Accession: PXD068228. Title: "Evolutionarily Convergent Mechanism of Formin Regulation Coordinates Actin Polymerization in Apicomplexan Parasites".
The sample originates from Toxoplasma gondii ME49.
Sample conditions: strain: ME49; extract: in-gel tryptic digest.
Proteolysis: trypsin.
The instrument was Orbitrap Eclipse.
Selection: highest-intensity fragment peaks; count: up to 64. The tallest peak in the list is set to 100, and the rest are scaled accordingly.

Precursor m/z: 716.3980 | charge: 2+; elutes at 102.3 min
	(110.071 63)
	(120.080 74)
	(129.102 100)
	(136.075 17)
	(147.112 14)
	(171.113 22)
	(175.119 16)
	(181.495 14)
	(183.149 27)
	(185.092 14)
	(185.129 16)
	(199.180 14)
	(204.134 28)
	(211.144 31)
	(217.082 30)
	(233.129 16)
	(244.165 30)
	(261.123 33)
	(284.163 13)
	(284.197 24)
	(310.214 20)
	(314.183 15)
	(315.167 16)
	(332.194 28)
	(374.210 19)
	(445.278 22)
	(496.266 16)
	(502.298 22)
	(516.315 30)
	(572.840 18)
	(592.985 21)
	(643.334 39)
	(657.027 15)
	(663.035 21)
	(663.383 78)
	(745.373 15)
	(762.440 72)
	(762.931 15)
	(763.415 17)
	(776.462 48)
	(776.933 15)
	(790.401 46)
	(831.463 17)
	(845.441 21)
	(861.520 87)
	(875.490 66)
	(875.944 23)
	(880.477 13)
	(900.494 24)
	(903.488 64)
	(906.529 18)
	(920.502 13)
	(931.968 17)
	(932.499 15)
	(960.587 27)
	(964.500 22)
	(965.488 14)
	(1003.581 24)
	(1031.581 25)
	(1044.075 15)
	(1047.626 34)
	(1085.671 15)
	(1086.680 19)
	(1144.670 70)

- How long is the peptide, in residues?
  Length: 13 residues.

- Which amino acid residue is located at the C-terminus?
  R (arginine).

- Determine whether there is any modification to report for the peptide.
  None to report.

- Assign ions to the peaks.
  175.119 is y1, 516.315 is y4, 663.383 is y5, 861.520 is y7, 960.587 is y8, 1047.626 is y9, 1144.670 is y10, 572.840 is y10^2+, 217.082 is b2, 284.163 is internal PSV, 445.278 is internal VVVF, 120.080 is Imm-F

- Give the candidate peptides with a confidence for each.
  TDAPSVVVFDILR
Confidence in the match: near certain, 99%

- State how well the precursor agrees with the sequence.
  The calculated m/z equals 716.3957; accordingly, the error equals +3.2 ppm.

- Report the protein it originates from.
  tRNA (guanine(26)-N(2))-dimethyltransferase (TGME49_267480, S8EVU0), residues 595 to 607.

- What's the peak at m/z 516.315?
  The peak at m/z 516.315 is y4: the last 4 residues (DILR), charge 1+.